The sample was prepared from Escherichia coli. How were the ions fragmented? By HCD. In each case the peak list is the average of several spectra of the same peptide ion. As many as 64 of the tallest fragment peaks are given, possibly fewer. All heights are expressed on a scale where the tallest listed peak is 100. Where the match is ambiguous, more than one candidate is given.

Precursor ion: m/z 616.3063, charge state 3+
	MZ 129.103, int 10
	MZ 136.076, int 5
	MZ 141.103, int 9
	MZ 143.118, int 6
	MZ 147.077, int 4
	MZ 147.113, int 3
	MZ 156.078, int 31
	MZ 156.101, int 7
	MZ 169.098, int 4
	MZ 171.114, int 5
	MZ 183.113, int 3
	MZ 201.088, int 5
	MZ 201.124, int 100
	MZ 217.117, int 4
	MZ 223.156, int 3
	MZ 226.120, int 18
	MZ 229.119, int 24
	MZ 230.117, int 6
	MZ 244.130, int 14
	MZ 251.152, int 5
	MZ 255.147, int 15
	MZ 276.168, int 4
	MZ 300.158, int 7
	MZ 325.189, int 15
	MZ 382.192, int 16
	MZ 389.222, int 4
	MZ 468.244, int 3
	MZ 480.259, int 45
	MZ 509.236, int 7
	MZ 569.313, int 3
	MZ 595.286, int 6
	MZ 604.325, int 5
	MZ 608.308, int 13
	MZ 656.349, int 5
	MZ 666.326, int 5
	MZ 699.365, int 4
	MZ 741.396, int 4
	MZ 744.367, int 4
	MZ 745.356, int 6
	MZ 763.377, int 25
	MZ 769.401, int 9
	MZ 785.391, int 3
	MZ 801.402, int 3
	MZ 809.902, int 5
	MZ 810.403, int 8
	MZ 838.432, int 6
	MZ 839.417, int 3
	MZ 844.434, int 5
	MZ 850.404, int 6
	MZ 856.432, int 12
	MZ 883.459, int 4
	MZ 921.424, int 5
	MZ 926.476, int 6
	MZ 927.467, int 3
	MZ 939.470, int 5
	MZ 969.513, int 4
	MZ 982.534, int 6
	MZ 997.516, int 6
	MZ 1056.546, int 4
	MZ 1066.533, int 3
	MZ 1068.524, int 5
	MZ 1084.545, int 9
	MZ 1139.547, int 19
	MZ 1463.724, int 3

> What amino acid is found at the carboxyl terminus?
Histidine, i.e. H.

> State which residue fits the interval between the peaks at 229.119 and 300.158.
The gap equals 71.039 and corresponds to alanine (A), which has a residue mass of 71.037.

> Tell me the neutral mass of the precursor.
The neutral mass is 1845.897 Da, from (m/z − 1.00728) × 3.

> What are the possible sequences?
DIAEIRNNASPADPQVH
Probability: 99%

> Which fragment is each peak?
201.124 (a2); 480.259 (y4); 156.078 (y1); 763.377 (y7); 229.119 (b2); 226.120 (PQ internal); 382.192 (y7^2); 255.147 (y2); 325.189 (PQV internal); 608.308 (PADPQV internal); 1084.545 (b10); 141.103 (PA-CO internal); 810.403 (y15^2 13C); 300.158 (b3); 509.236 (y10-H2O^2); 926.476 (b8); 745.356 (y7-H2O); 595.286 (y5); 850.404 (y8); 997.516 (b9); 809.902 (y15^2); 201.088 (AE internal); 666.326 (y6); 969.513 (a9); 1056.546 (a10); 169.098 (PA internal); 801.402 (y15-NH3^2); 927.467 (b8 13C); 1066.533 (b10-H2O)

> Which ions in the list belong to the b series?
b2, b3, b8, b9 and b10.

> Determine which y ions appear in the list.
y1, y2, y4, y5, y6, y7, y8 and y15.

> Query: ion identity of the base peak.
The ion a2 accounts for m/z 201.124: the first 2 residues (DI), charge 1+, minus CO.